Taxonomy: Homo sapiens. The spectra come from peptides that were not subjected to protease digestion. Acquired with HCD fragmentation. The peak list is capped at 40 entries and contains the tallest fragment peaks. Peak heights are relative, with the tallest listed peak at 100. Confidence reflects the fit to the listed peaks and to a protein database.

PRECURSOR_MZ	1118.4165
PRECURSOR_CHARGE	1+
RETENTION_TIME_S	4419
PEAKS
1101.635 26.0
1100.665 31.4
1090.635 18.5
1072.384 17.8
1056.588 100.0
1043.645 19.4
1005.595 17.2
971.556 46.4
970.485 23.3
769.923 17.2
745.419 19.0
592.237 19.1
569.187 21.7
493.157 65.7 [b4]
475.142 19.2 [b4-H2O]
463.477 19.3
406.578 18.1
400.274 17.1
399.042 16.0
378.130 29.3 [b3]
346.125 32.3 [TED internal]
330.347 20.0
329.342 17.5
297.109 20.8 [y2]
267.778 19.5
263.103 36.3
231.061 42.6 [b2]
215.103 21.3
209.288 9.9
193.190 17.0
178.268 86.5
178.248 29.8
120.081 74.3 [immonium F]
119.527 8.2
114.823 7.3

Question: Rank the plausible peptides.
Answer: DDFDVTEDY
Probability correct: 98%

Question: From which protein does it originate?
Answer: Ribosome production factor 2 homolog (RPF2, Q9H7B2), residues 148 to 156.